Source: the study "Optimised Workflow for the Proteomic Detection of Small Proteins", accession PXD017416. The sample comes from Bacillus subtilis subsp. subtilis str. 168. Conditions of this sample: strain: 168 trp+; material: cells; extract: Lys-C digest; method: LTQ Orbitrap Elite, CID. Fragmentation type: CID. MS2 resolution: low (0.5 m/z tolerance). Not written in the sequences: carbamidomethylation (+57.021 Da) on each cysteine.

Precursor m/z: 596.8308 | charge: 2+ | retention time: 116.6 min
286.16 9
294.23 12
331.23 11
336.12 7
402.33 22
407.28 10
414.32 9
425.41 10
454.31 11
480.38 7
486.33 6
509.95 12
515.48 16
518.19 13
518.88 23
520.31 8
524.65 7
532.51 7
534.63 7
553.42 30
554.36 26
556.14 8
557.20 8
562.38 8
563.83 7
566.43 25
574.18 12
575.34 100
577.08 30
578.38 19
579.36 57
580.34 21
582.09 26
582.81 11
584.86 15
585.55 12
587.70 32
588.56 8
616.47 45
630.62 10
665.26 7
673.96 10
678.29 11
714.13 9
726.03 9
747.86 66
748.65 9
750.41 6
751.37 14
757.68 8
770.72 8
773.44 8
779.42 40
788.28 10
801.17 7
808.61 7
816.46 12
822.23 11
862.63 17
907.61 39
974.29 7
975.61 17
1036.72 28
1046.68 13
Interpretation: (+43.01)-IEQYTIALAK
Conf.: 0.85
Modified residues: carbamylation on the N-terminus | Formula: C54H89N13O17 | Matched intensity: 32% | Backbone bonds with an ion: 9 of 9 | Source protein: Carbamoyl phosphate synthase pyrimidine-specific large chain (pyrAB, P25994) | Residues: 800-809 | Protein's organism: Bacillus subtilis | Order not shown by the fragments: none
Fragment ions: b2 286.16; y3 331.23; y4 402.33; b3 414.32; y8++ 454.31; y5 515.48; y9++ 518.88; parent-H2O++ 587.70; y6 616.47; b5 678.29; b6-H2O 773.44; y7 779.42; b7 862.63; y8 907.61; b8 975.61; y9 1036.72; b9 1046.68